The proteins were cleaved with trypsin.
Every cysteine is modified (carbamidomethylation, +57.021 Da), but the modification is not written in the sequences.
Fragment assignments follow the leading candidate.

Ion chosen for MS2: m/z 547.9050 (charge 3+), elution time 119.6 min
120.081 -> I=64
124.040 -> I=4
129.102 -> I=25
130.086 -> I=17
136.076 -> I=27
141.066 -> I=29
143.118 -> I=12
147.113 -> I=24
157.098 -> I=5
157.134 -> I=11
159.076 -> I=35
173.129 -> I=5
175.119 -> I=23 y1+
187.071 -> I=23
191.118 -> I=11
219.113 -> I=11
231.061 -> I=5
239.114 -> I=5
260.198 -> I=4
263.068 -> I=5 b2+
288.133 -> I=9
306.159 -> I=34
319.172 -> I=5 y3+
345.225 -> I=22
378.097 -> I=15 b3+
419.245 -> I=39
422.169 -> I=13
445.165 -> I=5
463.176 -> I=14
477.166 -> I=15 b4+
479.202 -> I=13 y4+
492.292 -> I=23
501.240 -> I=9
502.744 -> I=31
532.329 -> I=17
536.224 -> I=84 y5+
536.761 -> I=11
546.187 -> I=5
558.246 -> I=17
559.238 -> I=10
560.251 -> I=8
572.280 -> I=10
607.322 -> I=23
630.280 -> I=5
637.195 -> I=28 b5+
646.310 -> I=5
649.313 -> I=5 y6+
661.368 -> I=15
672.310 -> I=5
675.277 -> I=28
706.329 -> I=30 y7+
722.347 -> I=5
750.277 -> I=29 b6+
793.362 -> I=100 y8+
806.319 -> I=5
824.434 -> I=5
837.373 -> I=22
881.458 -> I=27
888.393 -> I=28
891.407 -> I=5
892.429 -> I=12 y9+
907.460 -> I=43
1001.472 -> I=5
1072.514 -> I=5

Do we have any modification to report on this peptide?
Yes, namely oxidation on M1.

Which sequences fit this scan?
M[Oxidation]DDVCLVSGIGCSGR (99%)
Likely also present: KGNMEDMDDDFGLR [z=3] - y3+ 345.225, y4+ 492.292, b5+ 560.251, y5+ 607.322, b6+ 675.277, y6+ 722.347, b7+ 806.319, y7+ 837.373